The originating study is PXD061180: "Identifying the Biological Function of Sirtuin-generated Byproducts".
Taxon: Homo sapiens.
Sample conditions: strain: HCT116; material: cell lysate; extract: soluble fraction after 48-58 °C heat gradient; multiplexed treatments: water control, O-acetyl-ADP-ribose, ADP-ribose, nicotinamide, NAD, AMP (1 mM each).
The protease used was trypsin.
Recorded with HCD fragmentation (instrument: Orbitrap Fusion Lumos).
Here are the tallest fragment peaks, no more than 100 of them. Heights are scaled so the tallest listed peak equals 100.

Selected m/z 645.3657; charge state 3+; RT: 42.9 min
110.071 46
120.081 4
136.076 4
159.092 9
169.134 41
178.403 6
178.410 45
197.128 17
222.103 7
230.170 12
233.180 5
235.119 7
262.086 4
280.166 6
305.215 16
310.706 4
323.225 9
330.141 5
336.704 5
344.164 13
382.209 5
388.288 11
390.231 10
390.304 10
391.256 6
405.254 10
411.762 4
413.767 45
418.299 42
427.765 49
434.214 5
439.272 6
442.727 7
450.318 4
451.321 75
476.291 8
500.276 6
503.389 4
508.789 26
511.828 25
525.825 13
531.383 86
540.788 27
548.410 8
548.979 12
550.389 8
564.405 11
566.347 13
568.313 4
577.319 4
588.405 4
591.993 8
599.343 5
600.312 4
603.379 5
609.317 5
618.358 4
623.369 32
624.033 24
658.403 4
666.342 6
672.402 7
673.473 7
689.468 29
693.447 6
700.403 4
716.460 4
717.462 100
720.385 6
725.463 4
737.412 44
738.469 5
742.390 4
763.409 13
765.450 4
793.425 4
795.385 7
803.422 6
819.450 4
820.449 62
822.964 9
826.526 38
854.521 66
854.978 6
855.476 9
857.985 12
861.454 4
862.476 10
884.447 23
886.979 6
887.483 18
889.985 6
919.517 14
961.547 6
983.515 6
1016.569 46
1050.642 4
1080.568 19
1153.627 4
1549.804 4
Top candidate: [+304.2071]-LLWHPVM[+15.9949]NGDK[+304.2071], 99%
Molecular formula: C76[13C]14H142N18[15N]4O22S; Theoretical neutral mass: 1933.0741 Da; Mass error: +0.6 ppm; Explained intensity: 69%; Bond coverage: 10 of 10; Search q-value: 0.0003; Protein: Myoferlin (MYOF, Q9NZM1); Protein positions: 1248-1258; Protein's organism: Homo sapiens; Order taken from the database: none
Fragment matches:
m/z 110.07: H immonium
m/z 159.09: W immonium
m/z 169.13: internal-PV-CO
m/z 197.13: internal-PV
m/z 235.12: internal-HP
m/z 262.09: internal-M[+15.9949]N
m/z 305.22: whole tag
m/z 344.16: internal-PVM[+15.9949]
m/z 390.30: a1
m/z 418.30: b1
m/z 427.77: b4^2
m/z 434.21: y5-NH3^2
m/z 442.73: y5^2
m/z 451.32: y1
m/z 476.29: b5^2
m/z 503.39: a2
m/z 508.79: y7-CH4SO^2
m/z 525.83: b6^2
m/z 531.38: b2
m/z 540.79: y7^2
m/z 566.35: y2
m/z 577.32: y8-CH4SO^2
m/z 599.34: b7^2
m/z 600.31: y8-H2O^2
m/z 609.32: y8^2
m/z 623.37: y3
m/z 624.03: precursor-CH4SO^3
m/z 689.47: a3
m/z 717.46: b3
m/z 720.39: y4-NH3
m/z 737.41: y4
m/z 742.39: b10^2
m/z 820.45: y5-CH4SO
m/z 826.53: a4
m/z 854.52: b4
m/z 884.45: y5
m/z 919.52: y6-CH4SO
m/z 983.52: y6
m/z 1016.57: y7-CH4SO
m/z 1050.64: b6
m/z 1080.57: y7
m/z 1153.63: y8-CH4SO